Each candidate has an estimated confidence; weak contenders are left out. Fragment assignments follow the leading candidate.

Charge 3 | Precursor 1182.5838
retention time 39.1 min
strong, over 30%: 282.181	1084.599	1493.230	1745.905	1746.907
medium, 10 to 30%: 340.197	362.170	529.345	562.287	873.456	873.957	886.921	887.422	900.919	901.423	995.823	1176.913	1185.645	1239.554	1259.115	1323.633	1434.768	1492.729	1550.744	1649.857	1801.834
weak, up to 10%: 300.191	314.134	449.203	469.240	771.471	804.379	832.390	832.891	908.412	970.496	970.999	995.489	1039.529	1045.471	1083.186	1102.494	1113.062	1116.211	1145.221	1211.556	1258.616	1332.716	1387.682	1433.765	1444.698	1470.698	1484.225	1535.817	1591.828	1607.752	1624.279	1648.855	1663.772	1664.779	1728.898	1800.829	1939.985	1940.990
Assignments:
ion	m/z
y_4	529.345
y_6 +IE	771.471
y_9 +PSE	1084.599
y_10 +T	1185.645
y_11 +F	1332.716
y_12 +T	1433.765
y_14 +GT	1591.828
y_15 +G	1648.855
y_16 +P	1745.905
y_16++	873.456
y_18 +GH	1939.985
y_18++	970.496
y_22++	1258.616
y_26++	1492.729
b_3 +LSV	300.191
b_5 +FD	562.287
b_14	1663.772
b_14++	832.390
b_15 +H	1800.829
b_15++	900.919
y_26-NH3++	1484.225
b_3-H2O	282.181
p-NH3+++	1176.913
int(PSE)	314.134
int(PNK)	340.197
int(VFD)	362.170
int(SVFD)	449.203
int(PNKE)	469.240
b_14++ 13C	832.891
y_16++ 13C	873.957
b_15++ 13C	901.423
y_18++ 13C	970.999
y_22++ 13C	1259.115
y_12 13C	1434.768
y_15 13C	1649.857
b_14 13C	1664.779
y_16 13C	1746.907
b_15 13C	1801.834
y_18 13C	1940.990
Best match: LSVFDPNKEYEFHGHPGGTTFTPSEIEQILR, probability 99%
Modifications: none | Intensity explained: 68% | Backbone bonds with an ion: 14 of 30 | Source protein: Ketoisovalerate oxidoreductase subunit VorB (VOR) (2-oxoisovalerate oxidoreductase beta chain) (2-oxoisovalerate ferredoxinreductase subunit beta) (COPRO5265_0785, B5Y8N5)

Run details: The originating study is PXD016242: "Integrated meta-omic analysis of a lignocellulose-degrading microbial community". Sample conditions: organism: SEM1b microbial consortium (Ruminiclostridium thermocellum, Coprothermobacter proteolyticus, Methanothermobacter thermautotrophicus and others); material: cells from culture; medium: spruce cellulose medium; time: 13 h. The protein sample was treated with trypsin for digestion. Instrument = Q Exactive; fragmentation = HCD.